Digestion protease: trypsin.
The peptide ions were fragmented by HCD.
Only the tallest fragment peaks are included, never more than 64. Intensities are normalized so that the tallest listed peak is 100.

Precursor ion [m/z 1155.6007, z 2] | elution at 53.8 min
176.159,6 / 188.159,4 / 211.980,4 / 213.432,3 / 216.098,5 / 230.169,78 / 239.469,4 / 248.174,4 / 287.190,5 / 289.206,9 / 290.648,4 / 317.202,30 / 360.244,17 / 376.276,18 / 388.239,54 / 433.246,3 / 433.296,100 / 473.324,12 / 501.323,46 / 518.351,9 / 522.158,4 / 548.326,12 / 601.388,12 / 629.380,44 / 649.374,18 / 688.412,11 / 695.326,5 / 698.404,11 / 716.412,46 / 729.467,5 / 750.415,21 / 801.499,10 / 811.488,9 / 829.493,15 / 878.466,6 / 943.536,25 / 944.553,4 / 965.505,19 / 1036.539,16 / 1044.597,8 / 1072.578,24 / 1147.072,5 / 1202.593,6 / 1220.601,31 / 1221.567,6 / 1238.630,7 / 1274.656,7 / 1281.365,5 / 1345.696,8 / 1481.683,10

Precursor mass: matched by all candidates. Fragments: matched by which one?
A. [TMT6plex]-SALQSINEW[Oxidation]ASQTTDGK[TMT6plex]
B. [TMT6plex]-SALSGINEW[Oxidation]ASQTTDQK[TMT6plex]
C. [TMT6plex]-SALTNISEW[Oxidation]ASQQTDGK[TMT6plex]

A = [TMT6plex]-SALQSINEW[Oxidation]ASQTTDGK[TMT6plex]. b and y ion matches: 20 for A, 6 for B and 10 for C.

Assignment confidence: 90%
Fragment assignments:
216.098  int. QS
230.169  tag ion
289.206  a1+
317.202  b1+
360.244  a2+
376.276  y1+
388.239  b2+
433.296  y2+
473.324  a3+
501.323  b3+
548.326  y3+
601.388  a4+
629.380  b4+
649.374  y4+
698.404  b5-H2O+
716.412  b5+
750.415  y5+
801.499  a6+
811.488  b6-H2O+
829.493  b6+
878.466  y6+
943.536  b7+
965.505  y7+
1036.539  y8+
1072.578  b8+
1147.072  precursor-NH3++
1220.601  y9-H2O+
1238.630  y9+
1274.656  b9+
1345.696  b10+
1481.683  y11+